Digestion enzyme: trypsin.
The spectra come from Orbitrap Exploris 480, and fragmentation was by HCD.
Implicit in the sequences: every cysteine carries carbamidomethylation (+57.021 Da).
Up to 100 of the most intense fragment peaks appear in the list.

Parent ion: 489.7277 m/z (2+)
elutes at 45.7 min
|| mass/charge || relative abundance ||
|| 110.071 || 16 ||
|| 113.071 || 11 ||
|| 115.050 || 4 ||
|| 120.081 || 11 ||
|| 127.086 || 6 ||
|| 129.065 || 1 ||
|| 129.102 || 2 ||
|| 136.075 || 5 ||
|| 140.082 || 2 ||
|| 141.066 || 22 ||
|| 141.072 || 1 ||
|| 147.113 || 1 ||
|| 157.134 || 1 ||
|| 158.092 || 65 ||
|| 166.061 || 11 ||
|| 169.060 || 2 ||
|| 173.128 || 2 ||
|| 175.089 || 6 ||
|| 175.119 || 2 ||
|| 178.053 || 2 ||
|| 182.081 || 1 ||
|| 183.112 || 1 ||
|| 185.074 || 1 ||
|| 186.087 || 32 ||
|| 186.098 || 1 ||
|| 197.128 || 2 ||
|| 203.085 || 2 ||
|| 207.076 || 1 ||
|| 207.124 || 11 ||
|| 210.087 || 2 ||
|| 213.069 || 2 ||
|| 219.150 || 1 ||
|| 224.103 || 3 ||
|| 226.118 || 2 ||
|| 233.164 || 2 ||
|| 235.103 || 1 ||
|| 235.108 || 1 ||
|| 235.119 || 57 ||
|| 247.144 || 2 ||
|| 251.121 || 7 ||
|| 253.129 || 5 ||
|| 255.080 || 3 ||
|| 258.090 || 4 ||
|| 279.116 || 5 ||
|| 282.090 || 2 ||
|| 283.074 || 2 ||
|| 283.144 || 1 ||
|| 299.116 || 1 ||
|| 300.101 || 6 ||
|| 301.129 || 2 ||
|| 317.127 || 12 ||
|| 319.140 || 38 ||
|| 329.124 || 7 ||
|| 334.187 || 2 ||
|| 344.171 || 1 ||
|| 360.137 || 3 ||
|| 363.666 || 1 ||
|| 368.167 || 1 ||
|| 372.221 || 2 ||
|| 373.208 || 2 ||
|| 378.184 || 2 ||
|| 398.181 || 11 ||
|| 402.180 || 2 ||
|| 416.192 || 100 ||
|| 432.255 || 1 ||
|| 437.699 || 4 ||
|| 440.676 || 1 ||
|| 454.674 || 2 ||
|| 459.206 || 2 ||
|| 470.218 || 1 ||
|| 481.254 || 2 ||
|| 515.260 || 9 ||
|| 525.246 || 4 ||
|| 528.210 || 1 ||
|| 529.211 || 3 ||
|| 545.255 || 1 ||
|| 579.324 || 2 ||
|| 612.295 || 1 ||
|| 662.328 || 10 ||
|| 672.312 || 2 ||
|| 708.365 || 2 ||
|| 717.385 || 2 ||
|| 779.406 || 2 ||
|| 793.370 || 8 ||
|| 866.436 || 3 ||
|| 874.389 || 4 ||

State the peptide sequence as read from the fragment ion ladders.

The neutral mass is 977.441 Da for the 2+ precursor at m/z 489.7277.

y-ion ladder, read starting at the C-terminus, from H2O plus a proton (19.018):
y1 182.081: +163.063 = Y
y2 319.140: +137.059 = H
y3 416.192: +97.052 = P
y4 515.260: +99.068 = V
y5 662.328: +147.068 = F
y6 793.370: +131.042 = M
Difference between MH+ and the last y ion: 185.08 = a gap (could be A + N, or G + Q, in either order)

From the N-terminus, the b series, with one proton (1.007) as its origin:
b2 186.087: +185.080 = a gap (could be A + N, or G + Q, in either order)
b3 317.127: +131.040 = M

Reading, N- to C-terminus: (185.080 Da)MFVPHY (unresolved stretches are given as masses).

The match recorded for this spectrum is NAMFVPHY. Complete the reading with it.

- NA: calculated 185.080, observed 185.080
Whole peptide: calculated 977.443 Da, measured 977.441.

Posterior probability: 0.99
Ion assignments:
110.071 → Imm-H
120.081 → Imm-F
136.075 → Imm-Y
158.092 → a2
169.060 → b2-NH3
175.089 → int(AM-CO)
182.081 → y1
186.087 → b2
197.128 → int(VP)
203.085 → int(AM)
207.124 → int(PH-CO)
219.150 → int(FV-CO)
235.119 → int(PH)
247.144 → int(FV)
251.121 → int(MF-CO)
279.116 → int(MF)
299.116 → b3-H2O
300.101 → b3-NH3
301.129 → y2-H2O
317.127 → b3
319.140 → y2
334.187 → int(VPH)
378.184 → int(MFV)
398.181 → y3-H2O
416.192 → y3
481.254 → int(FVPH)
515.260 → y4
545.255 → b5-H2O
662.328 → y5
793.370 → y6